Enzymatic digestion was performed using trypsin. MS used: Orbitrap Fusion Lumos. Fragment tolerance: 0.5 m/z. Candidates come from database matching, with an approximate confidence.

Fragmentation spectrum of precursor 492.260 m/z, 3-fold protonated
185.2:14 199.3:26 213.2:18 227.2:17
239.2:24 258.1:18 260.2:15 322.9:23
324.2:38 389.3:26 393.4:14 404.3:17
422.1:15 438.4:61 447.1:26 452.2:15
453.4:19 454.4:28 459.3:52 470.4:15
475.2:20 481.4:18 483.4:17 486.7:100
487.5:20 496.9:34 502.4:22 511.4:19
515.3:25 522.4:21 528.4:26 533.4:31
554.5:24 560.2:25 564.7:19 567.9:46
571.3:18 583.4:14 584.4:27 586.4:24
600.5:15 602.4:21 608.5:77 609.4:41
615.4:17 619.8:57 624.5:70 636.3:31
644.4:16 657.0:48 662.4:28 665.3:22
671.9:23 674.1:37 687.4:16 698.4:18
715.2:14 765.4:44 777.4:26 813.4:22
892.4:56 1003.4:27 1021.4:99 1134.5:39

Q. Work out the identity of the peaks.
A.
404.3 → y(3)
533.4 → y(4)
662.4 → y(5)
777.4 → y(6)
389.3 → y(6)++
892.4 → y(7)
447.1 → y(7)++
1021.4 → y(8)
511.4 → y(8)++
1134.5 → y(9)
567.9 → y(9)++
624.5 → y(10)++
674.1 → y(11)++
454.4 → b(4)
583.4 → b(5)
698.4 → b(6)
813.4 → b(7)
600.5 → b(10)++
258.1 → y(2)-H2O
515.3 → y(4)-H2O
1003.4 → y(8)-H2O
502.4 → y(8)-H2O++
615.4 → y(10)-H2O++
324.2 → b(3)-NH3

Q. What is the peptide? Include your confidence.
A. KVLIEDDEEKEK - 99%